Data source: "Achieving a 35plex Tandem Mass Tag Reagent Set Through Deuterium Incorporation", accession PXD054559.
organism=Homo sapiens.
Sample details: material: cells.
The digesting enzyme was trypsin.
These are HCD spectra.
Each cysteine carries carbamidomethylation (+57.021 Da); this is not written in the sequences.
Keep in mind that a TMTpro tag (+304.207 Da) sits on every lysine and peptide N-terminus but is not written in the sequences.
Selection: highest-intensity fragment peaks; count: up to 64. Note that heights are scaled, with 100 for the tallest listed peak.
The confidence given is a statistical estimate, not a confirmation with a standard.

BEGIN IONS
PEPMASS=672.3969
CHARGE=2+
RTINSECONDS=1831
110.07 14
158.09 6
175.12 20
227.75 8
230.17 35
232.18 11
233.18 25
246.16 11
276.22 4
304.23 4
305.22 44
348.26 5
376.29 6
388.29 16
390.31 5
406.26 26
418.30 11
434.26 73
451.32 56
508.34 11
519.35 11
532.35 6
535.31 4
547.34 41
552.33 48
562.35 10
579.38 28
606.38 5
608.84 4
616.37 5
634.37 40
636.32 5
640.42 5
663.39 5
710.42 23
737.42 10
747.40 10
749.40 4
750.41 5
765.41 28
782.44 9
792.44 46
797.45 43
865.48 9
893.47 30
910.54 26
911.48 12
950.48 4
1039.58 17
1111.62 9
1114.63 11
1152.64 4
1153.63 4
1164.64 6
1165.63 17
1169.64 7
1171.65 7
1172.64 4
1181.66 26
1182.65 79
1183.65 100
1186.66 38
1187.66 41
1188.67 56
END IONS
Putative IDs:
1. IESMAGK [99%]
PTMs: only the fixed ones
Monoisotopic mass: 1342.7776 Da
Precursor error: +1.2 ppm
Bonds covered: 6 of 6
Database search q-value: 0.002
Source protein: DNA-directed RNA polymerase I subunit RPA2 (POLR1B, Q9H9Y6)
Position in protein: 930-936
Observed mass: 1342.779 Da
Residues whose order the peaks leave open: none
Ion assignments:
m/z 451.32: y1
m/z 305.22: tag ion
m/z 797.45: y5
m/z 547.34: b2
m/z 634.37: b3
m/z 893.47: b6
m/z 765.41: b4
m/z 579.38: y3
m/z 710.42: y4
m/z 519.35: a2
m/z 418.30: b1
m/z 508.34: y2
m/z 747.40: b4-18
m/z 737.42: a4
m/z 562.35: y3-17
m/z 865.48: a6
m/z 616.37: b3-18
m/z 390.31: a1
m/z 663.39: p-18(2+)
m/z 606.38: a3